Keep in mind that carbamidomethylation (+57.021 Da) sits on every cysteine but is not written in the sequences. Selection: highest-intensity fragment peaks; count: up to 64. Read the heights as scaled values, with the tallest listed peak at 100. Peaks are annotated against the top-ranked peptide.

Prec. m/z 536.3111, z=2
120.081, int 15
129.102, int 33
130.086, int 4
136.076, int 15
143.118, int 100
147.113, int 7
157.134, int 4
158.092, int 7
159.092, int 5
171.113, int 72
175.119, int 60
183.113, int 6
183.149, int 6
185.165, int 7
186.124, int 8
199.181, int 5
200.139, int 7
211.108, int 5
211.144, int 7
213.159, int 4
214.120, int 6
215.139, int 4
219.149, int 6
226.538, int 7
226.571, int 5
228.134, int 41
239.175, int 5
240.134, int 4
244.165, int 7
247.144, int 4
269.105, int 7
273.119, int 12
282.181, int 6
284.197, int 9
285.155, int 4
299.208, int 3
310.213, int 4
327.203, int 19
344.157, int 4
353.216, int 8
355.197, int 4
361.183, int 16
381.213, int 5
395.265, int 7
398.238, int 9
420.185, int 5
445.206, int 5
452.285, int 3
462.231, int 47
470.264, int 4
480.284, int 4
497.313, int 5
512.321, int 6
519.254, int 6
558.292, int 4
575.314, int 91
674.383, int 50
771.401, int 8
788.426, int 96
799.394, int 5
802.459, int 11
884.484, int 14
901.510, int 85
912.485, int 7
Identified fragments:
m/z 175.119: y1 +R
m/z 361.183: y3 +GE
m/z 462.231: y4 +T
m/z 575.314: y5 +L
m/z 674.383: y6 +V
m/z 788.426: y7 +N
m/z 901.510: y8 +L
m/z 171.113: b2 +AV
m/z 284.197: b3 +L
m/z 398.238: b4 +N
m/z 497.313: b5 +V
m/z 158.092: y1-NH3
m/z 344.157: y3-NH3
m/z 445.206: y4-NH3
m/z 558.292: y5-NH3
m/z 771.401: y7-NH3
m/z 884.484: y8-NH3
m/z 381.213: b4-NH3
m/z 480.284: b5-NH3
m/z 143.118: a2
m/z 185.165: internal VL-CO
m/z 186.124: internal NV-CO
m/z 200.139: internal LN-CO
m/z 213.159: internal VL
m/z 214.120: internal NV
m/z 215.139: internal LT
m/z 228.134: internal LN
m/z 327.203: internal VLN
Proposed peptides:
1. AVLNVLTGER | 99%
Calculated monoisotopic mass: 1070.6084 Da | Precursor error: -0.7 ppm | Bond coverage: 7 of 9 | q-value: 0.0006 | Source protein: Pyruvate/oxaloacetate carboxyltransferase (Ferpe_2028, H9UEY2) | Location: 349-358 | Measured neutral mass: 1070.608 Da | Cleavage: one end was not made by the enzyme | Order taken from the database: A1-V2, G8-E9

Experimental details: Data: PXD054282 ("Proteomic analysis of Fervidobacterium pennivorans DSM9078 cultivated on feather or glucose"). Organism: Fervidobacterium pennivorans DSM 9078. The study asks which enzymes the thermophilic anaerobe Fervidobacterium pennivorans DSM 9078 uses to degrade chicken feather keratin. Cells were grown with feather or glucose as the sole carbon source, and both the cellular proteome and the exoproteome were analysed by label-free shotgun proteomics. Sample conditions: strain: DSM 9078; genome: CP003260. Protease used: trypsin. The mass spectrometer was Orbitrap Exploris 480.